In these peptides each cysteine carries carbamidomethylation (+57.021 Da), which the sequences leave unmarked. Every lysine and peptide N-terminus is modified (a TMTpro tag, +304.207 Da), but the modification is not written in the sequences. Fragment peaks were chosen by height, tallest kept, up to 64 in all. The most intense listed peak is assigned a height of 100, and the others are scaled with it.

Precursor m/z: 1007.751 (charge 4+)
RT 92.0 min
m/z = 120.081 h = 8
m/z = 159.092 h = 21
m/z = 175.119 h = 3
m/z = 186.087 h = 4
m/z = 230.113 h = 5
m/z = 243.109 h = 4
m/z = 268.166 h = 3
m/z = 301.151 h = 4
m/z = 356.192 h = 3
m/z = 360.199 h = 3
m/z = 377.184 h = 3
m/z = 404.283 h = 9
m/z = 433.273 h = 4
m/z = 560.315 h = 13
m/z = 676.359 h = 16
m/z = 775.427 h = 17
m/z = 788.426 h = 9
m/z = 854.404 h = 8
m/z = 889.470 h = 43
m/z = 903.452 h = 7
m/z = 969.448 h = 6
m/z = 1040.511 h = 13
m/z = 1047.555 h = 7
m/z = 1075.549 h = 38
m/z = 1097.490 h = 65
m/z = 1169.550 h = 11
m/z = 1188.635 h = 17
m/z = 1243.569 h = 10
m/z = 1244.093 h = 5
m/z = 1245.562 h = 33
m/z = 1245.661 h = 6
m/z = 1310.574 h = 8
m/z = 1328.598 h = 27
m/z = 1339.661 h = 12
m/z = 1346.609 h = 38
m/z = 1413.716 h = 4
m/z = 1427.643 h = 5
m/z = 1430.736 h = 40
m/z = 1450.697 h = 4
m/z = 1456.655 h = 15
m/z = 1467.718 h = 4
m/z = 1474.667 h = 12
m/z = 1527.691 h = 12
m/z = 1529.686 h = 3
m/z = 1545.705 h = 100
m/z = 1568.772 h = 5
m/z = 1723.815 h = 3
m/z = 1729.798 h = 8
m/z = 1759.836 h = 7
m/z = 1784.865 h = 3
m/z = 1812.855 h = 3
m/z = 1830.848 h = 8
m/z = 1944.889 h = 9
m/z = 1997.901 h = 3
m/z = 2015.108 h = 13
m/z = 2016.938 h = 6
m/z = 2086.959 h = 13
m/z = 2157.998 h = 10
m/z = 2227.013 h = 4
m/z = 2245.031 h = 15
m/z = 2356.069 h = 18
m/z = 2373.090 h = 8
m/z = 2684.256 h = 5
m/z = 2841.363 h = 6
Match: QQDVNWLGQGLIQSAAANTCTQGLEHDLDSINAR
Estimated confidence: 99%
Close rivals: n/a
Calculated monoisotopic mass: 4026.9778 Da
Matched intensity: 39%
Bonds covered: 18 of 33
Measured neutral mass: 4026.975 Da
Order not fixed by the main ion series: Q2-D3, Q9-G10, L11-C20, G23-L24, L28-D29, S30-I31, N32-A33
Fragment assignments:
- b5, 889.470
- b10, 1430.736
- b6, 1075.549
- immonium W, 159.092
- b4, 775.427
- b7, 1188.635
- b3, 676.359
- y5, 560.315
- y9, 1040.511
- y12, 1339.661
- y10, 1169.550
- y7, 788.426
- y8, 903.452
- a6, 1047.555
- b8, 1245.661
- y14, 1568.772
- SAA internal, 230.113
- b10-17, 1413.716
- y21-17, 2227.013
- SAAA internal, 301.151
- GQG internal, 243.109
- y13, 1467.718
- y13-17, 1450.697
- b1, 433.273
- LGQG internal, 356.192
- y3, 360.199
- y18-17, 1997.901
- y1, 175.119

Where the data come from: Sample organism: Rattus norvegicus. Digestion of the proteins employed trypsin. Instrument | Q Exactive HF.